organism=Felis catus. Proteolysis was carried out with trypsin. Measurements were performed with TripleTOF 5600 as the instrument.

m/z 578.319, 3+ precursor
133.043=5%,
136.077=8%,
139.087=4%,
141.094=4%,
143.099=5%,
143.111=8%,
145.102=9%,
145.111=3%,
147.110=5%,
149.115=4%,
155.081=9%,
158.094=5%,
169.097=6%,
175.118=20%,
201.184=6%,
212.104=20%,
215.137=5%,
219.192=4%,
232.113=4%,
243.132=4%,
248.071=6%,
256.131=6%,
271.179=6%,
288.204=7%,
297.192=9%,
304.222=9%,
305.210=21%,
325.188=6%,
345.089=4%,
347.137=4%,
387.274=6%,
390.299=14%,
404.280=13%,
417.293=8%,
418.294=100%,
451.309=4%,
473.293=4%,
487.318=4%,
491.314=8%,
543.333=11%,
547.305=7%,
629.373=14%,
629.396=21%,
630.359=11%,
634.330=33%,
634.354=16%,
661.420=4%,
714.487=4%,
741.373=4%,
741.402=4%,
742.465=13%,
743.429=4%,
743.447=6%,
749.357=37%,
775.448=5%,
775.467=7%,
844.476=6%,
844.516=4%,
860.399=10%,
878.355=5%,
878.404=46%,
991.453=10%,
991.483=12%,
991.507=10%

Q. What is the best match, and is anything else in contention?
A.
1) [+304.2054]-IPGGIIEDSC[+57.0215]VLR, confident

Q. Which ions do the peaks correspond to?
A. 418.294 = b(1), 878.404 = y(7), 749.357 = y(6), 634.330 = y(5), 305.210 = whole tag, 629.396 = b(4), 175.118 = y(1), 212.104 = internal PGG, 390.299 = a(1), 742.465 = b(5), 991.483 = y(8), 860.399 = y(7)-H2O, 155.081 = internal PG, 288.204 = y(2), 547.305 = y(4), 387.274 = y(3), 271.179 = y(2)-NH3, 325.188 = internal PGGI, 133.043 = imm C(cam), 158.094 = y(1)-NH3, 215.137 = internal IE-CO, 347.137 = internal SC[+57.0215]V, 243.132 = internal IE

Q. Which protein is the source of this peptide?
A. T-complex protein 1 subunit gamma (CCT3, A0ABI7XF76), residues 204 to 216.

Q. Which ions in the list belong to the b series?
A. b1, b4 and b5.